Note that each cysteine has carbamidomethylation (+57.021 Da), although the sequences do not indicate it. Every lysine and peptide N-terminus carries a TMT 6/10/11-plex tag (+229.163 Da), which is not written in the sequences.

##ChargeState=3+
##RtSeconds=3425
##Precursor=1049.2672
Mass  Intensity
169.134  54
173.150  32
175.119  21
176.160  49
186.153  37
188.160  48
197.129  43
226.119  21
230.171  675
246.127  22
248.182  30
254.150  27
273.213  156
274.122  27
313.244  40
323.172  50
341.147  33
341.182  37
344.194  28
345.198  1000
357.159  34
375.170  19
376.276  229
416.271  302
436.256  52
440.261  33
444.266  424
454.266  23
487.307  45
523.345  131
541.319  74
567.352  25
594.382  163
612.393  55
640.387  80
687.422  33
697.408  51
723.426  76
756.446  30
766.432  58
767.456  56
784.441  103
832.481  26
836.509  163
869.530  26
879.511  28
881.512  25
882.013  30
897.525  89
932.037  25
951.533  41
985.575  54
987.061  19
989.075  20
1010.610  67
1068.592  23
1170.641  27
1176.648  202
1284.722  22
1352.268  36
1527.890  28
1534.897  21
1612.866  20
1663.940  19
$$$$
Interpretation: DVPVGSIICITVEKPQDIEAFK (firm)
Molecular formula: C134[13C]12H240N29[15N]3O41S; Theoretical neutral mass: 3144.7713 Da; Mass error: +2.7 ppm; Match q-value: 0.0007
Explained peaks:
376.28	y1
523.35	y2
594.38	y3
723.43	y4
836.51	y5
951.53	y6
1176.65	y8
767.46	y9++
881.51	y11++
932.04	y12++
1068.59	y14++
345.20	b1
444.27	b2
541.32	b3
640.39	b4
697.41	b5
784.44	b6
897.53	b7
1010.61	b8
1170.64	b9
985.58	b14++
766.43	b6-H2O
879.51	b7-H2O
416.27	a2
612.39	a4
756.45	a6
869.53	a7
169.13	int(VP-CO)
197.13	int(VP)
226.12	int(PQ)
246.13	int(IC-CO)
254.15	int(PVG)
274.12	int(IC)
341.15	int(PQD)
341.18	int(PVGS)
357.16	int(CIT-H2O)
375.17	int(CIT)
454.27	int(PVGSI)
487.31	int(EK)
567.35	int(PVGSII)
687.42	int(TVEK)
230.17	cleaved tag
882.01	y11++ isotope

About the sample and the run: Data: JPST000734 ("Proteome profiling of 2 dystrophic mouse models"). Sample organism: Mus musculus. Experimental condition: strain: C57BL/6 background; material: tibialis anterior muscle; health: mixed: healthy and Duchenne muscular dystrophy models; time: 80 weeks of age; multiplexed genotypes: wild type, mdx, mdx52 (3 mice each); fraction: IEF fraction 41. Protease used: trypsin. Peptides were fragmented with HCD and the spectra were recorded on Q Exactive.